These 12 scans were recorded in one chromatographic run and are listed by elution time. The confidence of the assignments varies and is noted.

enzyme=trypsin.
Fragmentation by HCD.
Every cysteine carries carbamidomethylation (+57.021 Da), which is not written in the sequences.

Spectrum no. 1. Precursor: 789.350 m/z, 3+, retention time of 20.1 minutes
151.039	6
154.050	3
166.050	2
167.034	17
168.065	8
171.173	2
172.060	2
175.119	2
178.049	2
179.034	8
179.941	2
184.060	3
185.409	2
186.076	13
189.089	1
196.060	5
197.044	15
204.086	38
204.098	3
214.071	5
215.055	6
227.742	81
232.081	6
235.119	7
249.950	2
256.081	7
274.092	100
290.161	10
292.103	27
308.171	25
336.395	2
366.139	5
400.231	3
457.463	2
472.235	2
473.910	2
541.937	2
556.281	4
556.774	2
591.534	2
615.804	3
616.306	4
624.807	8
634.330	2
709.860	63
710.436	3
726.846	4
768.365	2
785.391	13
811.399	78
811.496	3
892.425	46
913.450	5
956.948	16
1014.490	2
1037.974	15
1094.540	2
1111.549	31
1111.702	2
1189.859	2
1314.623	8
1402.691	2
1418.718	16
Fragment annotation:
HexNAc-2H2O: 168.065
y1: 175.119
HexNAc-H2O: 186.076
HexNAc: 204.086
internal HP: 235.119
NeuAc-H2O: 274.092
b3-H2O: 290.161
NeuAc: 292.103
b3: 308.171
HexHexNAc: 366.139
y4: 400.231
y11²⁺: 556.281
y12-H2O²⁺: 615.804
y12-H2O²⁺ iso1: 616.306
y12²⁺: 624.807
b6: 634.330
Y0²⁺: 709.860
y8-NH3: 768.365
y8: 785.391
Y1²⁺: 811.399
y9: 913.450
y10: 1014.490
y11: 1111.549
Y0: 1418.718
Best match: AVHPTQPSSNPAGR + O-linked sugar of composition HexNAc1Hex1NeuAc2 (+947.323 Da) (site open) [strong]

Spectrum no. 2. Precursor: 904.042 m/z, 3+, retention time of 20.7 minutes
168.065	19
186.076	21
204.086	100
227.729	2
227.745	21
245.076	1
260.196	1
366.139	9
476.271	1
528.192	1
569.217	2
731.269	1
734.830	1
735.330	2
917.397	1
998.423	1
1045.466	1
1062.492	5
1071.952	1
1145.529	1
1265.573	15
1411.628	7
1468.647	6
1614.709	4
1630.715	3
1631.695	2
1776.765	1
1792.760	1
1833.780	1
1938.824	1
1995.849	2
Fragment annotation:
HexNAc-2H2O: 168.065
HexNAc-H2O: 186.076
HexNAc: 204.086
b2: 245.076
y2: 260.196
HexHexNAc: 366.139
y4: 476.271
Hex2HexNAc: 528.192
b5-H2O: 569.217
Y2²⁺: 734.830
Y2²⁺ iso1: 735.330
Y0: 1062.492
Y1: 1265.573
Y1+Fuc: 1411.628
Y2: 1468.647
Y2+Fuc: 1614.709
Y3: 1630.715
Y4: 1792.760
Best match: DEVN[+1647.6132]ETDLK [strong]
Chemical formula: C107H176N16O64; Matched intensity: 84%; Bond coverage: 3 of 8; Order not shown by the fragments: D1-E2, V3-E5, T6-D7, L8-K9

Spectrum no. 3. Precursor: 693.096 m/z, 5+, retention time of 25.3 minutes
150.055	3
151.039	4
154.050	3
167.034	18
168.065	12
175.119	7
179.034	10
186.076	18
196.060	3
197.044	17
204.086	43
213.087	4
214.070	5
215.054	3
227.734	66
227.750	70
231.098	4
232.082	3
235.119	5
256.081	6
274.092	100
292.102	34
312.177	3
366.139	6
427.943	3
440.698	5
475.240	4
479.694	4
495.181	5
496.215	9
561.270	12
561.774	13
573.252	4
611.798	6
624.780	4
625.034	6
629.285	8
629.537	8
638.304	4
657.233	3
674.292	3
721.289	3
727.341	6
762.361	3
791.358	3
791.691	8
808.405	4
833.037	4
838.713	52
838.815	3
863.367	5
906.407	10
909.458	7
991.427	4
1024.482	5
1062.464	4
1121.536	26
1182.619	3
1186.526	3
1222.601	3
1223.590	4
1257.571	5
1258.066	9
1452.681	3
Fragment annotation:
HexNAc-2H2O: 168.065
y1: 175.119
HexNAc-H2O: 186.076
HexNAc: 204.086
internal PD: 213.087
internal TE: 231.098
internal PH: 235.119
NeuAc-H2O: 274.092
NeuAc: 292.102
y2: 312.177
HexHexNAc: 366.139
y3: 475.240
b9²⁺: 496.215
y9²⁺: 561.270
y9²⁺ iso1: 561.774
b11-H2O²⁺: 573.252
y10²⁺: 611.798
Y0⁴⁺: 629.285
Y0⁴⁺ iso1: 629.537
y4: 638.304
HexHexNAcNeuAc: 657.233
internal PHQEDN: 721.289
y13²⁺: 762.361
y20³⁺: 791.358
y6: 808.405
Y0³⁺: 838.713
b8: 863.367
Y1³⁺: 906.407
y7: 909.458
b9: 991.427
y8: 1024.482
b10: 1062.464
y9: 1121.536
y20²⁺: 1186.526
y10: 1222.601
Y0²⁺: 1257.571
Y0²⁺ iso1: 1258.066
y12: 1452.681
Best match: AAPHQEDNQATETPDTGLYYHR with O-linked sugar of composition HexNAc1Hex1NeuAc2 (+947.323 Da); the site is not settled [strong]

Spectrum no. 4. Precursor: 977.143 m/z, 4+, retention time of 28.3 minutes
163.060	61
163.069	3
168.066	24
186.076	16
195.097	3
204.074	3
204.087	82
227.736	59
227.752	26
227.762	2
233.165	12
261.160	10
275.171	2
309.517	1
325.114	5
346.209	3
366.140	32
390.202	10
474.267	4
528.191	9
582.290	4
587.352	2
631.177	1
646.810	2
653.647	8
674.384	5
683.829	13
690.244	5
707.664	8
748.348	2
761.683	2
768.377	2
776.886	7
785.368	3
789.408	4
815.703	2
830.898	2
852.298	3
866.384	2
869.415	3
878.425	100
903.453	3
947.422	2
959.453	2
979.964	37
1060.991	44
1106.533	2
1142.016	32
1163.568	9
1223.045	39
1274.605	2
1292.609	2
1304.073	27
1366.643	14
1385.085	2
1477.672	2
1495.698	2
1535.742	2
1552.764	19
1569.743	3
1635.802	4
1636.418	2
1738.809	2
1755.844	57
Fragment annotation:
HexNAc-2H2O: 168.066
HexNAc-H2O: 186.076
HexNAc: 204.087
a2: 233.165
b2: 261.160
y2: 275.171
y3: 346.209
HexHexNAc: 366.140
b3: 390.202
y4: 474.267
Hex2HexNAc: 528.191
y10²⁺: 582.290
y5: 587.352
y11²⁺: 646.810
Y2³⁺: 653.647
y6: 674.384
Y3³⁺: 707.664
Y4³⁺: 761.683
Y0²⁺: 776.886
y7: 789.408
Y5³⁺: 815.703
Y1²⁺: 878.425
y8: 903.453
Y2²⁺: 979.964
Y3²⁺: 1060.991
Y4²⁺: 1142.016
y10: 1163.568
Y5²⁺: 1223.045
y11-H2O: 1274.605
y11: 1292.609
Y0: 1552.764
Y1: 1755.844
Best match: FLEPYN[+2350.7926]DSIQAQK picked at isotope +2 [strong]
Chemical formula: C158H251N19O93; Matched intensity: 69%; Bond coverage: 9 of 12; Order not shown by the fragments: F1-L2, P4-Y5, Q12-K13

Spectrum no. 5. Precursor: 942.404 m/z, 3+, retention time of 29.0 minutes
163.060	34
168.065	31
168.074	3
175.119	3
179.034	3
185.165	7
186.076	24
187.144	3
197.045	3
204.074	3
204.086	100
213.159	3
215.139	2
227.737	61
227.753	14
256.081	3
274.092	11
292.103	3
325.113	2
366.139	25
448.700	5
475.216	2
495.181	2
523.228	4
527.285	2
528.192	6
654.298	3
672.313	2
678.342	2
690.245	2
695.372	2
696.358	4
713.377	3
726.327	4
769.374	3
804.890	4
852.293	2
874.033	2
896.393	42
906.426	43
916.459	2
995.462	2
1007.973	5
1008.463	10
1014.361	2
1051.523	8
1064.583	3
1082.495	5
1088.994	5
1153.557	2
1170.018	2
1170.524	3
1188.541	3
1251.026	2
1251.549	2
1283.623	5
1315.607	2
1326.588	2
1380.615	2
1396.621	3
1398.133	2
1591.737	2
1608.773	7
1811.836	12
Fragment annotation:
HexNAc-2H2O: 168.065
y1: 175.119
a2: 185.165
HexNAc-H2O: 186.076
HexNAc: 204.086
b2: 213.159
HexHexNAc: 366.139
y7²⁺: 448.700
internal PFET: 475.216
y4: 523.228
b5: 527.285
Hex2HexNAc: 528.192
Y2³⁺: 672.313
b7-H2O: 695.372
b7-NH3: 696.358
b7: 713.377
Y3³⁺: 726.327
Y0²⁺: 804.890
y7: 896.393
Y1²⁺: 906.426
y8: 995.462
Y2²⁺: 1007.973
y9: 1082.495
Y3²⁺: 1088.994
Y4²⁺: 1170.018
Y4²⁺ iso1: 1170.524
y12: 1396.621
Y0: 1608.773
Y1: 1811.836
Best match: LVANESVPFETSCR with an N-glycan of about 1216 Da, composition not settled [strong]

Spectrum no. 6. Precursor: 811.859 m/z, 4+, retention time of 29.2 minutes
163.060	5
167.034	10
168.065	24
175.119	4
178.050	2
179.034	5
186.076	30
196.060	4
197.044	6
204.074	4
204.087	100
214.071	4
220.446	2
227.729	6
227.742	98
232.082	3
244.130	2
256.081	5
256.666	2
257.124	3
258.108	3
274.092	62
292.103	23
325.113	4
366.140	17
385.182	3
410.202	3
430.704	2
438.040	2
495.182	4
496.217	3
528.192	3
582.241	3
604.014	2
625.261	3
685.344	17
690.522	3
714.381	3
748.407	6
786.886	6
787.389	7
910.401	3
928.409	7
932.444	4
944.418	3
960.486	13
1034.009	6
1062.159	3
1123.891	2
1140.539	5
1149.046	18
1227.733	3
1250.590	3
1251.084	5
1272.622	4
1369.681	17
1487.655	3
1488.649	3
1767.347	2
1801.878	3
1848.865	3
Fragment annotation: -
Best match: unidentified

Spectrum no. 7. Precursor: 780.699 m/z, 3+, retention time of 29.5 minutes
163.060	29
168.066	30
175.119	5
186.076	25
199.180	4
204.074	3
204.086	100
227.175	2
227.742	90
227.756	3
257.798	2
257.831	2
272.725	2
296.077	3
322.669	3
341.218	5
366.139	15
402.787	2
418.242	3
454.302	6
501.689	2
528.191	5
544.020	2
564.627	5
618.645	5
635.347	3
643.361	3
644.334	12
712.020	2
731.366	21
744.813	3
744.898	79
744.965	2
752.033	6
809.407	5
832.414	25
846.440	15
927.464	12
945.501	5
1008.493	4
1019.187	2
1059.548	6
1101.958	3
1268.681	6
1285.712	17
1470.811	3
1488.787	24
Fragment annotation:
HexNAc-2H2O: 168.066
y1: 175.119
HexNAc-H2O: 186.076
a2: 199.180
HexNAc: 204.086
b2: 227.175
y6²⁺: 322.669
b3: 341.218
HexHexNAc: 366.139
y4: 418.242
b4: 454.302
Hex2HexNAc: 528.191
Y2³⁺: 564.627
Y3³⁺: 618.645
Y0²⁺: 643.361
y6: 644.334
y7: 731.366
Y1²⁺: 744.898
y8: 832.414
Y2²⁺: 846.440
Y3²⁺: 927.464
y9: 945.501
Y4²⁺: 1008.493
y10: 1059.548
Y0: 1285.712
Y1: 1488.787
Best match: LLN[+1054.3700]LTSPEATAR [strong]
Chemical formula: C95H162N18O49; Matched intensity: 71%; Bond coverage: 7 of 11; Order not shown by the fragments: P7-E8, A9-A11

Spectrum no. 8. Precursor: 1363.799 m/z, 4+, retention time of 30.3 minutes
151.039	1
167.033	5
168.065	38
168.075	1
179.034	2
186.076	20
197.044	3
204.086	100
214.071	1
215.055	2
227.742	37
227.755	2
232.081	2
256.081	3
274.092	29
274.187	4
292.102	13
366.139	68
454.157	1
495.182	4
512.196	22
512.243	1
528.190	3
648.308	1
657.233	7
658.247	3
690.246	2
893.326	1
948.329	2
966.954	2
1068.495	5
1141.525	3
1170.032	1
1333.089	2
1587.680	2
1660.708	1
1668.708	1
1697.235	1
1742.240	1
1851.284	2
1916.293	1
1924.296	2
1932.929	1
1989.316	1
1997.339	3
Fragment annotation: -
Best match: unidentified

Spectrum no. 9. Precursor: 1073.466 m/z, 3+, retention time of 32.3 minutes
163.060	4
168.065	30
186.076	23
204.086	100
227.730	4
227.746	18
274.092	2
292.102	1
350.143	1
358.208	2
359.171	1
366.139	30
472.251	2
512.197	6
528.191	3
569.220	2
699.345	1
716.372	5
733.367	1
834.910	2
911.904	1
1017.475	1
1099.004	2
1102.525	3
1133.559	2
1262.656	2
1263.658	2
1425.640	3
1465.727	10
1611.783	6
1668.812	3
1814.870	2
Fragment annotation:
HexNAc-2H2O: 168.065
HexNAc-H2O: 186.076
HexNAc: 204.086
y3: 358.208
internal PFN: 359.171
HexHexNAc: 366.139
y4: 472.251
HexHexNAcFuc: 512.197
Hex2HexNAc: 528.191
y6-NH3: 699.345
y6: 716.372
Y1²⁺: 733.367
Y2²⁺: 834.910
Y0: 1262.656
Y0 iso1: 1263.658
Y1: 1465.727
Y1+Fuc: 1611.783
Y2: 1668.812
Y2+Fuc: 1814.870
Best match: INFTAPFNPNK, glycosylated (about 1956 Da of glycan, composition uncertain) [strong]

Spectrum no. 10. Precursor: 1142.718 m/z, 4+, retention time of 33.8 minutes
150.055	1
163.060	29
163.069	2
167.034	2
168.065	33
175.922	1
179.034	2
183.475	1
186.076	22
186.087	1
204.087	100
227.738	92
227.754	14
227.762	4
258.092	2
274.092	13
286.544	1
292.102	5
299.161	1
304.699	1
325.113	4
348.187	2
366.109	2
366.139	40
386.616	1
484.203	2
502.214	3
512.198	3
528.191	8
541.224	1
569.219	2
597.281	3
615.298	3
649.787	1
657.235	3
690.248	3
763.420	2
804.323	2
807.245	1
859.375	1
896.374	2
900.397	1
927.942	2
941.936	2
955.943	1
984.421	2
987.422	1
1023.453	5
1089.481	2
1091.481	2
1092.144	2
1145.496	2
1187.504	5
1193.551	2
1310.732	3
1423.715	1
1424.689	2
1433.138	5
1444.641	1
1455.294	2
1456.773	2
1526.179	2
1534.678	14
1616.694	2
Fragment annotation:
HexNAc-2H2O: 168.065
HexNAc-H2O: 186.076
internal NA: 186.087
HexNAc: 204.087
y3: 348.187
HexHexNAc: 366.139
b5-H2O: 484.203
b5: 502.214
Hex2HexNAc: 528.191
b6: 615.298
y7-NH3: 804.323
y8: 984.421
Y1³⁺: 1023.453
b11: 1193.551
Y0²⁺: 1433.138
Y1²⁺: 1534.678
Best match: IDGDTIMFSNVQESSSAVYQCNASNK carrying about 1703 Da of N-glycan of unsettled composition [strong]

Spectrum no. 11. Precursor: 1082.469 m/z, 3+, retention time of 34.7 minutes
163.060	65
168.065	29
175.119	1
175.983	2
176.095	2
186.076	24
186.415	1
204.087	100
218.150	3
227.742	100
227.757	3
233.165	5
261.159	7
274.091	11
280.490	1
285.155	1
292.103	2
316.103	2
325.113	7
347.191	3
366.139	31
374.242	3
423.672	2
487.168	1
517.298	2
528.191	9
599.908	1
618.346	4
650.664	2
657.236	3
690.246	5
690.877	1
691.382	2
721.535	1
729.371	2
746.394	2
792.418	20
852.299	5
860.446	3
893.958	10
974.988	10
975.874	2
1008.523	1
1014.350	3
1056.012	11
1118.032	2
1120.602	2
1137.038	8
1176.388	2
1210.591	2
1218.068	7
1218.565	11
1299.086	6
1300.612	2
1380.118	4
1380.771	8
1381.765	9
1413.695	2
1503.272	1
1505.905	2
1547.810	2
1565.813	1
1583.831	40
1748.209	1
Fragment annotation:
HexNAc-2H2O: 168.065
HexNAc-H2O: 186.076
HexNAc: 204.087
y2: 218.150
a2: 233.165
b2: 261.159
y3: 347.191
HexHexNAc: 366.139
b3: 374.242
y5: 517.298
Hex2HexNAc: 528.191
y6: 618.346
Y0²⁺: 690.877
Y0²⁺ iso1: 691.382
y7-NH3: 729.371
y7: 746.394
Y1²⁺: 792.418
y8: 860.446
Y2²⁺: 893.958
Y3²⁺: 974.988
Y4²⁺: 1056.012
y10: 1120.602
Y5²⁺: 1137.038
Y1: 1583.831
Best match: IFIFNQTGIEAK carrying about 1865 Da of N-glycan of unsettled composition [strong]

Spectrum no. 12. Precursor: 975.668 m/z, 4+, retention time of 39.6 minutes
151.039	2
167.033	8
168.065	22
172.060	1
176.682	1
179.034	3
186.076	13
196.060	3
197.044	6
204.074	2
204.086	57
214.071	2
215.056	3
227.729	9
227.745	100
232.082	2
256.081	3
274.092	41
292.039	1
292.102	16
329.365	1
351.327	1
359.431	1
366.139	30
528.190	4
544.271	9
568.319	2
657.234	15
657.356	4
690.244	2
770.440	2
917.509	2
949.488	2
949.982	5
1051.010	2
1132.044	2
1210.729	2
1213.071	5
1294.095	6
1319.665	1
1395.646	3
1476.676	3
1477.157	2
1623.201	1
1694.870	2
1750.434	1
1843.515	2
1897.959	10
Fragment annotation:
HexNAc-2H2O: 168.065
HexNAc-H2O: 186.076
HexNAc: 204.086
NeuAc-H2O: 274.092
NeuAc: 292.102
HexHexNAc: 366.139
Hex2HexNAc: 528.190
y5: 544.271
HexHexNAcNeuAc: 657.234
y6: 657.356
y7: 770.440
y8: 917.509
Y1²⁺: 949.488
Y2²⁺: 1051.010
Y3²⁺: 1132.044
Y4²⁺: 1213.071
Y5²⁺: 1294.095
Y0: 1694.870
Y1: 1897.959
Best match: YTGN[+2204.7724]ASALFILPDQGK [strong]
Chemical formula: C161H255N25O85; Matched intensity: 58%; Bond coverage: 4 of 15; Order not shown by the fragments: Y1-L8, P12-K16